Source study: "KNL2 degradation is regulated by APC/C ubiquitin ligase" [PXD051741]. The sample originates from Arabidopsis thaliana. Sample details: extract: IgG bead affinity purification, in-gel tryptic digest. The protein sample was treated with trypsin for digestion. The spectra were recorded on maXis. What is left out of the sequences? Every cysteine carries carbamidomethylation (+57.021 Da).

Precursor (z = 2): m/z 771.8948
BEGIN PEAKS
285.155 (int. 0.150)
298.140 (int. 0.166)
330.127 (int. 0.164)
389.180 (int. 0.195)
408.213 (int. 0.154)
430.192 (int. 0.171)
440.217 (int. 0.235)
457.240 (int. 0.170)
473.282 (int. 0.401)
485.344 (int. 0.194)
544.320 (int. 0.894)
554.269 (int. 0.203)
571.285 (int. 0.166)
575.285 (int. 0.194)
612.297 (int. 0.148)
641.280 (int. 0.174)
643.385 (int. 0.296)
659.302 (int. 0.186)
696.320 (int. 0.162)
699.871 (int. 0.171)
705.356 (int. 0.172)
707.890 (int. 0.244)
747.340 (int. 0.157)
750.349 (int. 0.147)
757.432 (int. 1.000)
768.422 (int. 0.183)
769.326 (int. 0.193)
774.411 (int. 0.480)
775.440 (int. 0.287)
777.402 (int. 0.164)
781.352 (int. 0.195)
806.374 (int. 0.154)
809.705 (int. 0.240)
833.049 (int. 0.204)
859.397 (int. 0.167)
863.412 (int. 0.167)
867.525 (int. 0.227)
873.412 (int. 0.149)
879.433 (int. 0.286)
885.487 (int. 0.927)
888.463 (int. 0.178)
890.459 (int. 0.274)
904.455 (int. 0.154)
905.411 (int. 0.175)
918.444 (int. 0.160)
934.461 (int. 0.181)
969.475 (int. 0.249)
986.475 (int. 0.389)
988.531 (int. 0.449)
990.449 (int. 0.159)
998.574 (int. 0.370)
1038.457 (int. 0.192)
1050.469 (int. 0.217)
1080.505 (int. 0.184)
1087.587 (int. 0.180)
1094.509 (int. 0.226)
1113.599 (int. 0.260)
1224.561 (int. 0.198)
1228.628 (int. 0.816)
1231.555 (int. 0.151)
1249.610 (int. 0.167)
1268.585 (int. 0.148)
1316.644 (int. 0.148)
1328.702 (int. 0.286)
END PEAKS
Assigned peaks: 473.28 y4, 544.32 y5, 643.39 y6, 757.43 y7, 885.49 y8, 998.57 y9, 1113.60 y10, 1228.63 y11, 430.19 b4, 298.14 b3-NH3, 641.28 b6-NH3, 285.16 internal-NVA, 330.13 internal-VDD
Rank 1: TNVDDLQNVAANLR
Certainty: 99%
Calculated mass: 1541.7798 Da
Cleavages seen: 8 of 13
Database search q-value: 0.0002